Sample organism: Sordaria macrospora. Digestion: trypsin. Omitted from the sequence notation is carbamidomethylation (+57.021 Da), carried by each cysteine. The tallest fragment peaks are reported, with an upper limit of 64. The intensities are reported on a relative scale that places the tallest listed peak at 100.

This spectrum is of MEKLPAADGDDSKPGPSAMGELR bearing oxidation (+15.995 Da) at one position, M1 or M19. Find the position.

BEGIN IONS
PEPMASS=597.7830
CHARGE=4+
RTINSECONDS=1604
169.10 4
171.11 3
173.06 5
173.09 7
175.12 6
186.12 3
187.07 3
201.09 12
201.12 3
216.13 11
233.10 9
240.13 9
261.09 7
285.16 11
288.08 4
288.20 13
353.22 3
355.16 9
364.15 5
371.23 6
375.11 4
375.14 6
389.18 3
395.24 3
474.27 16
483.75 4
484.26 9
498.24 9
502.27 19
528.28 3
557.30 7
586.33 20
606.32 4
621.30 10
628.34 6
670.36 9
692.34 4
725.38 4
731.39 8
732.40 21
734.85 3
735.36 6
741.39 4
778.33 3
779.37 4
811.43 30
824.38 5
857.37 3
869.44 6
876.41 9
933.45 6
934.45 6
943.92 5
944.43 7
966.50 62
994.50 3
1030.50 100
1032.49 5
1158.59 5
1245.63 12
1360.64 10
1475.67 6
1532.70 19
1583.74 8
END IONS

A fit to b4 at 502.27, y10 at 1030.50 and y15 at 1532.70 is obtained with M19 and not with M1. The site is M19, that is, MEKLPAADGDDSKPGPSAM(ox)GELR.

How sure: near certain, 99%
What each peak is:
mz,ion
175.12,y1
288.20,y2
474.27,y4
621.30,y5
692.34,y6
779.37,y7
876.41,y8
933.45,y9
1030.50,y10
1158.59,y11
1245.63,y12
1360.64,y13
1475.67,y14
1532.70,y15
824.38,y16++
943.92,y19++
261.09,b2
389.18,b3
502.27,b4
670.36,b6
741.39,b7
557.30,y5-CH4SO
628.34,y6-CH4SO
966.50,y10-CH4SO
1583.74,y16-CH4SO
484.26,b4-H2O
233.10,a2
169.10,int. PA
173.06,int. DG
187.07,int. AD
216.13,int. SK
240.13,int. PAA
288.08,int. DGD
353.22,int. LPAA
355.16,int. PAAD
371.23,int. EKL
375.11,int. GDDS